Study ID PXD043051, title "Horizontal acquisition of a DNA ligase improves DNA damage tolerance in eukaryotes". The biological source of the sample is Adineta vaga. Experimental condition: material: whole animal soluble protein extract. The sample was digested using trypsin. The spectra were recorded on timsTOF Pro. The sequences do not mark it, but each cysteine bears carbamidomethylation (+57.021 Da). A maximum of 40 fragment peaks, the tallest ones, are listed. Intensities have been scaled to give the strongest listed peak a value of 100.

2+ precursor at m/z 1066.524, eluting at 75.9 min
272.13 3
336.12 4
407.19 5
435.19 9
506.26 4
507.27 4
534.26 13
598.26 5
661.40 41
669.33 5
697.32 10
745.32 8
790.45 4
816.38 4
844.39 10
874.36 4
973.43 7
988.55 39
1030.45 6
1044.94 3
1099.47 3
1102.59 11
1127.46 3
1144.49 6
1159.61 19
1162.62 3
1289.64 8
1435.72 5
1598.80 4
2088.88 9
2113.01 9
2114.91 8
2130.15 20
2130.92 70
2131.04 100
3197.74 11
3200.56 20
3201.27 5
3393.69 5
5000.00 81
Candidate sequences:
1. VGDYVYFEGNPTEPYLIR (confidence 0.99)
Elemental formula: C100H142N22O30; Theoretical neutral mass: 2131.0262 Da; Intensity explained: 35%; Cleavages seen: 10 of 17; Residues the ladder does not order: V1-D3, P11-T12, P14-R18
Peak assignments: 661.40 = y5, 988.55 = y8, 1159.61 = y10, 534.26 = b5, 1102.59 = y9, 844.39 = b7, 697.32 = b6, 435.19 = b4, 973.43 = b8, 1030.45 = b9, 1144.49 = b10, 407.19 = a4, 669.33 = a6, 1435.72 = y12, 506.26 = a5, 336.12 = int. GDY, 1598.80 = y13, 790.45 = y6, 272.13 = b3, 1127.46 = b10-NH3